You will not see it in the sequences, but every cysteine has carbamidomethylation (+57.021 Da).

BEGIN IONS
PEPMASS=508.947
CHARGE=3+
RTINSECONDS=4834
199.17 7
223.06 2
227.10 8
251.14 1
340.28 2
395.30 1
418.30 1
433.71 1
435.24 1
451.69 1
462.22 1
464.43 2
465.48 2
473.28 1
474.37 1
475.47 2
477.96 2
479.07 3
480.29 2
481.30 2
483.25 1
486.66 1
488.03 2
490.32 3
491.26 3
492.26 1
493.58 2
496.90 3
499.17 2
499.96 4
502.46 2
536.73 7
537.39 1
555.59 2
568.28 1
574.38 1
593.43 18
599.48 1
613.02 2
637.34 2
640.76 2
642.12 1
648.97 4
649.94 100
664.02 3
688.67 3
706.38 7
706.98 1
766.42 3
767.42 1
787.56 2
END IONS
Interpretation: LLLLDENDHLTTK (prob. 99%)
Elemental formula: C67H113N17O23
Share of listed intensity explained: 64%
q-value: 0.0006
Measured neutral mass: 1523.819 Da
Residues whose order the peaks leave open: D5-K13
Marked peaks: 199.17: a2, 227.10: b2, 340.28: b3, 536.73: y9(2+), 593.43: y10(2+), 649.94: y11(2+), 706.38: y12(2+)

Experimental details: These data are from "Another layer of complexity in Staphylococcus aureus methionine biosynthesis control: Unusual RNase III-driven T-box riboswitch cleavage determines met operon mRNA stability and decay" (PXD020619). The sample material stems from Staphylococcus aureus subsp. aureus str. Newman. Conditions of this sample: strain: Newman; material: cells; medium: chemically defined medium without methionine; treatment: methionine addition after methionine deprivation; dose: 10 mM methionine; time: 240 min after methionine addition; method: Orbitrap Elite, label-free. The peptides result from digestion with trypsin. Frag. method: CID. The fragment scans are low resolution (about ±0.5 m/z).